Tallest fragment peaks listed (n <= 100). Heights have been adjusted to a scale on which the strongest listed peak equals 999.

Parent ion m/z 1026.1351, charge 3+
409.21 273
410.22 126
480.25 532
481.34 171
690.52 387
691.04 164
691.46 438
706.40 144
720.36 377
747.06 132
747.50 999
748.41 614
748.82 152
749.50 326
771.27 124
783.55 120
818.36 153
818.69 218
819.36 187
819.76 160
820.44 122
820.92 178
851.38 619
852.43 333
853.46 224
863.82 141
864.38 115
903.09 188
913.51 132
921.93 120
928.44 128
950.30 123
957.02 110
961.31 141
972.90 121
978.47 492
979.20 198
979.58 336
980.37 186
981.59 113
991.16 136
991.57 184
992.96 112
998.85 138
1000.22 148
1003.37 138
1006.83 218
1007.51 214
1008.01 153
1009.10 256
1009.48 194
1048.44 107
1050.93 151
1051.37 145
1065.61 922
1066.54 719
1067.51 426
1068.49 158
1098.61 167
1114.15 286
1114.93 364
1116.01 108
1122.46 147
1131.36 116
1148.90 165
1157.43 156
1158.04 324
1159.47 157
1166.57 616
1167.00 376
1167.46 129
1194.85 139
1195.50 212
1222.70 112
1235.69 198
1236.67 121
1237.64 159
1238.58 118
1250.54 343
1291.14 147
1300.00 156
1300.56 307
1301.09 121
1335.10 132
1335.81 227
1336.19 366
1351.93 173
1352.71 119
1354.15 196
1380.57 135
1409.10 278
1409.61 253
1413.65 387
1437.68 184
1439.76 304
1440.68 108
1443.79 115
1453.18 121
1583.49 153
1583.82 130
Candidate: ALVDIHAMPC(cam)NSAC(cam)VSDGLSC(cam)AGPIAFSR (confidence 99%)
Mods: carbamidomethylation on C10, carbamidomethylation on C14 and carbamidomethylation on C21 | Formula: C128H206N38O42S4 | Matched intensity: 35% | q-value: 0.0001 | Protein match: glucan 1,3-beta-glucosidase (AB1Y20_005445, A0AB34J4B8) | Position in protein: 211-239 | Organism: Prymnesium parvum | Observed mass: 3075.383 Da | Residues the ladder does not order: A1-A7, P9-N11, S12-A13, C14-V15, P24-I25, F27-R29
Peak assignments: y3 at 409.21; y4 at 480.25; y4+i at 481.34; y6 at 690.52; b13²⁺ at 691.04; b7 at 720.36; y7 at 747.50; y7+i at 748.41; y8 at 818.36; b8 at 851.38; b8+i at 852.43; b16²⁺ at 863.82; b18²⁺ at 950.30; y9 at 978.47; b19²⁺ at 1006.83; y10-NH3 at 1048.44; y10 at 1065.61; y10+i at 1066.54; b11 at 1222.70; y12 at 1235.69; y12+i at 1236.67; b13 at 1380.57; y14 at 1437.68

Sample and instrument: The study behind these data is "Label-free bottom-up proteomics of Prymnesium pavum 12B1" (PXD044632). The sample under study is from Prymnesium parvum. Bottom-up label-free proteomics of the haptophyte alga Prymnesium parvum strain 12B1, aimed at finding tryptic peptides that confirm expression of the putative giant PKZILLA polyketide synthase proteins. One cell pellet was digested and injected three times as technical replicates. Recorded for this sample: strain: 12B1; material: lyophilized cell pellet; extract: tryptic peptides (urea/SDS lysate). Digestion: trypsin. The measurements used Orbitrap Fusion as the mass spectrometer and CID for fragmentation. Low-resolution MS/MS; allow 0.5 m/z on fragment masses.